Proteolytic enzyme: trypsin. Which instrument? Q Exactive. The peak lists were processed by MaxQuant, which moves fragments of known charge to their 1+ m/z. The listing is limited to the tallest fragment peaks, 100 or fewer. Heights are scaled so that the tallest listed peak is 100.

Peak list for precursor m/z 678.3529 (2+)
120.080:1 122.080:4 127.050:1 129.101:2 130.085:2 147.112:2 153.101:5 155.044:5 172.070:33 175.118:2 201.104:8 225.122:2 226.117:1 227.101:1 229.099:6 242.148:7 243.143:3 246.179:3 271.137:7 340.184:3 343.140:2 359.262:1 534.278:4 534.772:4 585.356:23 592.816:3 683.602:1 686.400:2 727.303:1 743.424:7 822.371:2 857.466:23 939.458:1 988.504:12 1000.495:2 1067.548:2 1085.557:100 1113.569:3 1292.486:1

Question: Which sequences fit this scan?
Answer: GNVPMNGTPEIVK
Posterior probability: 0.99

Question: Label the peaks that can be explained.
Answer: 1085.557 [y10]; 172.070 [b2]; 857.466 [y8]; 585.356 [y5]; 988.504 [y9]; 201.104 [internal PM-28]; 271.137 [b3]; 743.424 [y7]; 229.099 [internal PM]; 155.044 [b2-17]; 534.278 [y10-18^2]; 534.772 [y10-17^2]; 340.184 [internal PEI]; 246.179 [y2]; 592.816 [y11^2]; 243.143 [a3]; 147.112 [y1]; 343.140 [internal PMN]; 1067.548 [y10-18]; 129.101 [y1-18]; 686.400 [y6]; 130.085 [y1-17]; 359.262 [y3]; 227.101 [internal PE]

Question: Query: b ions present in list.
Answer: b2 and b3.

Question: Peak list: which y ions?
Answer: y1, y2, y3, y5, y6, y7, y8, y9, y10 and y11.

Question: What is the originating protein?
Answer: Protein disulfide-isomerase 2-3 (PDIL2-3, O48773), residues 393 to 405.

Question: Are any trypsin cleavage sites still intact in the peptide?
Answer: No.